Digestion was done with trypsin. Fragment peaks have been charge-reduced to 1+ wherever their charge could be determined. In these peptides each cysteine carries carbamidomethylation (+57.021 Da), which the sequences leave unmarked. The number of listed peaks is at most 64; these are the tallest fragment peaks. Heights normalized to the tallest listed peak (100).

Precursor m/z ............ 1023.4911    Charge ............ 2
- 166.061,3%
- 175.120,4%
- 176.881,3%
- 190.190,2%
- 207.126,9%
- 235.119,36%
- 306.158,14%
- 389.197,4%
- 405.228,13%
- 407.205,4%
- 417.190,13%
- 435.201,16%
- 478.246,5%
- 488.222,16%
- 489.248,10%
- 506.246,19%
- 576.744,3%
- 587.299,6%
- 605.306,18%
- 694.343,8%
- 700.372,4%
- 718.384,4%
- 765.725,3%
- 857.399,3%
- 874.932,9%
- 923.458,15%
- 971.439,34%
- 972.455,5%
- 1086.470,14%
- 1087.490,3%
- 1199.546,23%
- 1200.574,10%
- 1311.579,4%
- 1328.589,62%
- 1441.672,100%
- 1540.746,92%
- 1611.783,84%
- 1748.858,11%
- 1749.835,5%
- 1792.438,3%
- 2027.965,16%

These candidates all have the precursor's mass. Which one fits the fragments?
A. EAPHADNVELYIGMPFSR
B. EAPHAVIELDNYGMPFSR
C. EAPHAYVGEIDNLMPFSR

The answer is B. Series b and y, matched ions: 9 for A, 17 for B and 8 for C.

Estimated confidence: 0.99
Peak labels:
y1	175.12
y6	694.34
y7	857.40
y8	971.44
y9	1086.47
y10	1199.55
y11	1328.59
y12	1441.67
y13	1540.75
y14	1611.78
y15	1748.86
y15(2+)	874.93
y16(2+)	923.46
b4	435.20
b5	506.25
b6	605.31
b7	718.38
y4-NH3	489.25
y11-NH3	1311.58
b4-H2O	417.19
b5-H2O	488.22
b6-H2O	587.30
b7-H2O	700.37
a4	407.21
PH-CO internal	207.13
PH internal	235.12
APH internal	306.16
PHAV internal	405.23